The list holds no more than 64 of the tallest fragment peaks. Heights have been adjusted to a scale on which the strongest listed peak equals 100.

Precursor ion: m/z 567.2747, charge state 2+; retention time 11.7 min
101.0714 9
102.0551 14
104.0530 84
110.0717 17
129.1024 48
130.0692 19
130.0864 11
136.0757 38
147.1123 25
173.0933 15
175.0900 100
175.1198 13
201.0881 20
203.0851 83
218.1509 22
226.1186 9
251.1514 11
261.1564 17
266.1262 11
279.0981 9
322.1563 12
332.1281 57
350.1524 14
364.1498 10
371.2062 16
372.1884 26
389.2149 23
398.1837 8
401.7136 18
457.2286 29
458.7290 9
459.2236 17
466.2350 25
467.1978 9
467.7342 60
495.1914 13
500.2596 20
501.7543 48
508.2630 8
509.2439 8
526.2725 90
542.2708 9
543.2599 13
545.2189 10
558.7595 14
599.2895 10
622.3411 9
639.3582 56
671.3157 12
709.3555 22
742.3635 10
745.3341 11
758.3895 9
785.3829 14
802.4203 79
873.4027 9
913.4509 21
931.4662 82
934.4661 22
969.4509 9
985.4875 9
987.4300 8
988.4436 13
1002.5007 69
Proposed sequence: MAEYLHQNK
Match confidence: very strong, 99%
Alternatives: none
Elemental formula: C49H76N14O15S; Explained intensity: 77%; Bond coverage: 8 of 8; From protein: Cys/Met metabolism pyridoxal-phosphate-dependent protein (Celly_3145, F0RE07); Protein positions: 262-270; Observed mass: 1132.535 Da
Fragment annotation: 147.1123 (y1 +K) | 261.1564 (y2 +N) | 389.2149 (y3 +Q) | 526.2725 (y4 +H) | 639.3582 (y5 +L) | 802.4203 (y6 +Y) | 401.7136 (y6++) | 931.4662 (y7 +E) | 466.2350 (y7++) | 1002.5007 (y8 +A) | 501.7543 (y8++) | 203.0851 (b2 +MA) | 332.1281 (b3 +E) | 495.1914 (b4 +Y) | 745.3341 (b6 +LH) | 987.4300 (b8 +QN) | 129.1024 (y1-H2O) | 130.0864 (y1-NH3) | 371.2062 (y3-H2O) | 372.1884 (y3-NH3) | 508.2630 (y4-H2O) | 509.2439 (y4-NH3) | 913.4509 (y7-H2O) | 457.2286 (y7-H2O++) | 175.0900 (a2) | 467.1978 (a4) | 558.7595 (precursor-NH3++) | 173.0933 (int AE-CO) | 201.0881 (int AE) | 251.1514 (int LH) | 266.1262 (int HQ) | 364.1498 (int AEY) | 542.2708 (int YLHQ) | 543.2599 (int EYLH) | 101.0714 (imm. Q) | 102.0551 (imm. E) | 104.0530 (imm. M) | 110.0717 (imm. H) | 136.0757 (imm. Y)

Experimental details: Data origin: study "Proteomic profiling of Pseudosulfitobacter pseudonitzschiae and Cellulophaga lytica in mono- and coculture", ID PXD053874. Organisms in this study: Cellulophaga lytica and Pseudosulfitobacter pseudonitzschiae. Recorded for this sample: material: cells from agar colonies; medium: RMAR agar (1.2% agar). The enzyme used for digestion was trypsin. Fragmentation was carried out by HCD, with Orbitrap Exploris 480 as the instrument.